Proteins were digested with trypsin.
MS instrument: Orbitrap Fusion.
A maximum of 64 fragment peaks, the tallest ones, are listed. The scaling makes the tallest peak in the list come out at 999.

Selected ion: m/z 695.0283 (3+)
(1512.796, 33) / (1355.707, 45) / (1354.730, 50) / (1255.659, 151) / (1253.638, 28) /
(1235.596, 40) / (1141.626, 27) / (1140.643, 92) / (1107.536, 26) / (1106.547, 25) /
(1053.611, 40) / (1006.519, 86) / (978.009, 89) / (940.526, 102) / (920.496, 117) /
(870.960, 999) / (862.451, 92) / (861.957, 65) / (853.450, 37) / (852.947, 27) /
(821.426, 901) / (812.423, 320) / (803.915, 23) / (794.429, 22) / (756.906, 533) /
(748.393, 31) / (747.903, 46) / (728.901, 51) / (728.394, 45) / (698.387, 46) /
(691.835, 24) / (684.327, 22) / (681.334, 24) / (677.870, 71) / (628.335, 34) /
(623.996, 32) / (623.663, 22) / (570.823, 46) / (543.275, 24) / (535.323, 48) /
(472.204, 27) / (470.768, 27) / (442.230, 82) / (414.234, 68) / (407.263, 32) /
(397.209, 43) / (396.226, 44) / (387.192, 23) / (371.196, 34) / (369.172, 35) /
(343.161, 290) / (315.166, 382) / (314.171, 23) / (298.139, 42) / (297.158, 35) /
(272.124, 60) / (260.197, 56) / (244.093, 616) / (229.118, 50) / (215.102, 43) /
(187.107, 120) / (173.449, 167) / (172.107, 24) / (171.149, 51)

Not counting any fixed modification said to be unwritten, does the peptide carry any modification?
No, nothing to report.

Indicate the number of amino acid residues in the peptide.
Number of residues: 20.

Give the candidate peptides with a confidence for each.
AGDVVEGTVDSLKNYGAFIK [0.99]

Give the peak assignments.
[(870.96, "y16^2"), (821.43, "y15^2"), (244.09, "b3"), (756.91, "y14^2"), (315.17, "a4"), (812.42, "y7"), (343.16, "b4"), (1255.66, "y11"), (187.11, "int. DV-CO"), (920.50, "y17^2"), (940.53, "y8"), (1140.64, "y10"), (862.45, "y16-NH3^2"), (978.01, "y18^2"), (1006.52, "y19^2"), (442.23, "b5"), (677.87, "y12^2"), (414.23, "a5"), (861.96, "y16-H2O^2"), (272.12, "int. GDV"), (260.20, "y2"), (728.90, "y13^2 13C"), (1354.73, "y12"), (229.12, "int. VE"), (535.32, "y5"), (747.90, "y14-H2O^2"), (570.82, "y10^2"), (698.39, "y6"), (728.39, "y13^2"), (215.10, "int. DV"), (1053.61, "y9"), (628.34, "y11^2"), (1512.80, "y14"), (407.26, "y3"), (748.39, "y14-NH3^2"), (1253.64, "b13-H2O"), (470.77, "y8^2"), (314.17, "int. DVV")]

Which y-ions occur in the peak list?
y2, y3, y5, y6, y7, y8, y9, y10, y11, y12, y13, y14, y15, y16, y17, y18 and y19.

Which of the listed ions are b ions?
b3, b4 and b5.

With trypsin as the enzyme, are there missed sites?
The peptide has 1, after K13.